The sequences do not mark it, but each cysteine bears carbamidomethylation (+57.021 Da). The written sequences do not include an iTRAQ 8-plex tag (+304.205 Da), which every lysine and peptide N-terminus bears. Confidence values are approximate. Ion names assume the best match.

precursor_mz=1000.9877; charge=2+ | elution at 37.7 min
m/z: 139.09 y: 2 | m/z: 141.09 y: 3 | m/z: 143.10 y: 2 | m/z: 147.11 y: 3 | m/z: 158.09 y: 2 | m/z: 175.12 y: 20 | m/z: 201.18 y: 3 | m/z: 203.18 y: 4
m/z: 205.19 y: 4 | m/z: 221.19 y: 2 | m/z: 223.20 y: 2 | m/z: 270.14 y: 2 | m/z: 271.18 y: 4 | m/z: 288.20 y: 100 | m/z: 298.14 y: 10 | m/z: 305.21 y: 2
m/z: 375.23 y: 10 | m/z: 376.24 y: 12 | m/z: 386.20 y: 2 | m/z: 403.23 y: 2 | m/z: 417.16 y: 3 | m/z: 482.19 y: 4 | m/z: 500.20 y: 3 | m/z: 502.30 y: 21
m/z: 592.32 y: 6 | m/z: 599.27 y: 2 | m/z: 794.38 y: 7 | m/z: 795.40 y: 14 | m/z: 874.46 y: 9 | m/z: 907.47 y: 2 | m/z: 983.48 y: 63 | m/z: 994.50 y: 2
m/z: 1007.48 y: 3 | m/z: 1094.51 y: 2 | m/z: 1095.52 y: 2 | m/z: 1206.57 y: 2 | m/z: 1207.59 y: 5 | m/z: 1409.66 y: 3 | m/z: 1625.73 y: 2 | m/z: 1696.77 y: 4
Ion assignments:
m/z 175.12: y1
m/z 288.20: y2
m/z 375.23: y3
m/z 795.40: y7
m/z 1007.48: y9
m/z 1094.51: y10
m/z 1207.59: y11
m/z 1409.66: y13
m/z 1625.73: y15
m/z 376.24: b1
m/z 592.32: b3
m/z 794.38: b5
m/z 907.47: b6
m/z 994.50: b7
m/z 1206.57: b9
m/z 158.09: y1-NH3
m/z 271.18: y2-NH3
Peptide call: ATDSDISPDFGTDSIR
Confidence: 0.99
Mods: only the fixed ones | Formula: C77[13C]7H133N22[15N]O33 | Theoretical neutral mass: 1999.9641 Da | From protein: Putative cadherin-23 (C7M84_001322, A0A423TU43) | Protein's organism: Penaeus vannamei | Precursor neutral mass: 1999.961 Da

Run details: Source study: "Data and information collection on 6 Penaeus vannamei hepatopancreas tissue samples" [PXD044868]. The sample was taken from Penaeus vannamei. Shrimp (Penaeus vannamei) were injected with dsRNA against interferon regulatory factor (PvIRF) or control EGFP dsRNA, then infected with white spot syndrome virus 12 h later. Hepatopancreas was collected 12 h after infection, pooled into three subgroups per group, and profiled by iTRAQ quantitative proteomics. The sample: material: hepatopancreas; treatment: white spot syndrome virus infection; time: 12 h post infection. Proteins were proteolysed with trypsin. Mass spectrometer used: Q Exactive HF.